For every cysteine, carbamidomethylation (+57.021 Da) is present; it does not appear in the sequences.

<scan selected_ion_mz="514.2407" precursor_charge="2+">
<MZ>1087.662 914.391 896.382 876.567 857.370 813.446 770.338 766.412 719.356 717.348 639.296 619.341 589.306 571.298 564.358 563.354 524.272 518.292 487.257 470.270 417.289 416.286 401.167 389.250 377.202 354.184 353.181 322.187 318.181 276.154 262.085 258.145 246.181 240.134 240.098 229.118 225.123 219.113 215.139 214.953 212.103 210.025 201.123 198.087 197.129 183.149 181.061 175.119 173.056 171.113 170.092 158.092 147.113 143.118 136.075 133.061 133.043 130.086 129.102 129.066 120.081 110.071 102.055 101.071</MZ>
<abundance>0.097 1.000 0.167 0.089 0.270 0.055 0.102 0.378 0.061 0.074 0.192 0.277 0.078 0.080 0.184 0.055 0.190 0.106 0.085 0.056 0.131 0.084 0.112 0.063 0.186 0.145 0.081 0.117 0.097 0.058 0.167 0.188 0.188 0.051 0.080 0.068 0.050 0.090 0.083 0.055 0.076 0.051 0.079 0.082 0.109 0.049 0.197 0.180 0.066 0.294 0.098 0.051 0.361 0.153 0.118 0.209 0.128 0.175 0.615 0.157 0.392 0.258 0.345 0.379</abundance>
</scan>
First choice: IGSMDFTEK 99%
Chemical formula: C44H70N10O16S; Monoisotopic mass: 1026.4692 Da; Precursor error: -2.3 ppm; Order taken from the database: none
Annotated peaks:
mz,ion
102.055,immonium E
120.081,immonium F
129.102,y1-H2O
130.086,y1-NH3
143.118,a2
147.113,y1
171.113,b2
240.134,b3-H2O
258.145,b3
276.154,y2
377.202,y3
524.272,y4
639.296,y5
770.338,y6
857.370,y7
896.382,y8-H2O
914.391,y8

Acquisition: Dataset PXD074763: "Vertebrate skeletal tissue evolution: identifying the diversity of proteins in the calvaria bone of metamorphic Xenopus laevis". Organism: Xenopus laevis. Sample details: material: calvaria bone (frontoparietal); time: stage NF60 (metamorphic tadpole). The proteins were cleaved with trypsin. Acquisition was done on Q Exactive HF-X. Processing: isotope clusters collapsed and converted to charge 1; other peaks left as measured.